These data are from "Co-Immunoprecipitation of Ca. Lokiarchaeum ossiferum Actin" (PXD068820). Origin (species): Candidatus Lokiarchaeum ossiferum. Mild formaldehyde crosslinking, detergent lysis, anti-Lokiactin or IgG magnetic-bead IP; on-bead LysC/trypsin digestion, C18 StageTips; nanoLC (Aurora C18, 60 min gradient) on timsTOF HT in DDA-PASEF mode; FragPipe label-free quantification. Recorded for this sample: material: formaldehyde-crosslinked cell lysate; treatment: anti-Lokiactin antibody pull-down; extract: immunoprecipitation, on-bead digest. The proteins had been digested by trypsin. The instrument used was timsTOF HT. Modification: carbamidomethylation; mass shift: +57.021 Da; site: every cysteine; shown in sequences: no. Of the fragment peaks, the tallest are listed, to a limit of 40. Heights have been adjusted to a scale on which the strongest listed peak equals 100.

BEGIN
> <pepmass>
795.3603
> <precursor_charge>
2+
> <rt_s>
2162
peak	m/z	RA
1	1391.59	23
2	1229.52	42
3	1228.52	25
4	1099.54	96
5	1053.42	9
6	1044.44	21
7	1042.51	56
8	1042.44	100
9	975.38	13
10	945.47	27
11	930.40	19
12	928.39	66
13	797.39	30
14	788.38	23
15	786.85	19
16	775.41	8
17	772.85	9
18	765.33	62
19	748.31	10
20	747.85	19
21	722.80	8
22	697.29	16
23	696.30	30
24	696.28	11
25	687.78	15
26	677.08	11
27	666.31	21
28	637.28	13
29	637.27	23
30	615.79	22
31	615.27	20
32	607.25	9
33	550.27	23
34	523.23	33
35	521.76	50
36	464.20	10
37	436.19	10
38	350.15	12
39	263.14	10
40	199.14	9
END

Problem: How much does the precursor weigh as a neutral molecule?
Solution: The expression (m/z − 1.00728) × 2 evaluates to 1588.706 Da.

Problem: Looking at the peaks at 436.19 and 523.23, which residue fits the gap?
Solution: The spacing comes out at 87.04. That corresponds to serine (S), residue mass 87.03.

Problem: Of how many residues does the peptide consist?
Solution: 12 residues in total.

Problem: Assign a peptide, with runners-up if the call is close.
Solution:
#1 VVYWNYQNSTCR [99%]

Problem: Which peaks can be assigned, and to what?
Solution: 199.14 is b2, 263.14 is internal VY, 350.15 is internal YW, 436.19 is y3, 523.23 is y4, 637.27 is y5, 687.78 is y10-NH3²⁺, 696.30 is y10²⁺, 748.31 is y6-NH3, 765.33 is y6, 786.85 is parent-NH3²⁺, 928.39 is y7, 1042.44 is y8, 1228.52 is y9, 1391.59 is y10

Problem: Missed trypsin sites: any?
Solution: No.

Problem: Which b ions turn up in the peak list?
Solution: b2.